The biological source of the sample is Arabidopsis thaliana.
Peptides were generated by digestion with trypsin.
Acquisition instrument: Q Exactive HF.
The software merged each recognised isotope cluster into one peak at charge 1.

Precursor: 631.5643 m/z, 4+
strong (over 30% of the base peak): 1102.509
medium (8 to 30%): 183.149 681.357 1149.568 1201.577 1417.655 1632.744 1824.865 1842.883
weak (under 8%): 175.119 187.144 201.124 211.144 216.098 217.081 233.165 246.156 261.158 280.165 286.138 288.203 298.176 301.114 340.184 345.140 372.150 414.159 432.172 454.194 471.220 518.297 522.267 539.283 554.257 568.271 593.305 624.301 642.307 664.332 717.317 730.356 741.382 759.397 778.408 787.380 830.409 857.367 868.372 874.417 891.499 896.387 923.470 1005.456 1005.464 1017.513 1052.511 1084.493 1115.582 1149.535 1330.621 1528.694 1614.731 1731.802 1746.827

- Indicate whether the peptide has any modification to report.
  The answer is no.

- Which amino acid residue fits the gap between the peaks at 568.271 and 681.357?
  The gap comes to 113.086. The residue that fits is leucine or isoleucine (L/I), residue mass 113.084.

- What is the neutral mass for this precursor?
  M = (m/z − 1.00728) × 4 = 2522.228 Da.

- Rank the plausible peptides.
  VANGEPLPLSQSEVPMSGHAFEAR, probability 0.99

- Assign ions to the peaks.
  {"1102.509": "y10+", "1842.883": "y17+", "681.357": "b7+", "1824.865": "y17-H2O+", "1201.577": "y11+", "1417.655": "y13+", "183.149": "PL-CO internal", "1632.744": "y15+", "211.144": "PL internal", "471.220": "b5+", "787.380": "y7+", "246.156": "y2+", "217.081": "SE internal", "593.305": "y5+", "216.098": "SQ internal", "1330.621": "y12+", "778.408": "b8+", "664.332": "b7-NH3+", "568.271": "b6+", "1528.694": "y14-NH3+", "298.176": "PLS internal", "301.114": "NGE internal", "522.267": "y4+", "874.417": "y8+", "201.124": "LS internal", "1005.456": "y9+", "1614.731": "y15-H2O+", "175.119": "y1+", "454.194": "b5-NH3+", "280.165": "PLS-H2O internal", "1084.493": "y10-H2O+", "891.499": "b9+", "432.172": "SQSE internal", "642.307": "PLSQSE internal", "345.140": "QSE internal", "372.150": "ANGE internal"}

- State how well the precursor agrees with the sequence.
  m/z calculated: 631.5629. Resulting error: +2.3 ppm.

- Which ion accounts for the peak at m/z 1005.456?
  The m/z 1005.456 peak is y9+, meaning the last 9 residues (MSGHAFEAR), charge 1+.

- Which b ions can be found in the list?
  b5, b6, b7, b8 and b9.

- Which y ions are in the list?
  y1, y2, y4, y5, y7, y8, y9, y10, y11, y12, y13, y15 and y17.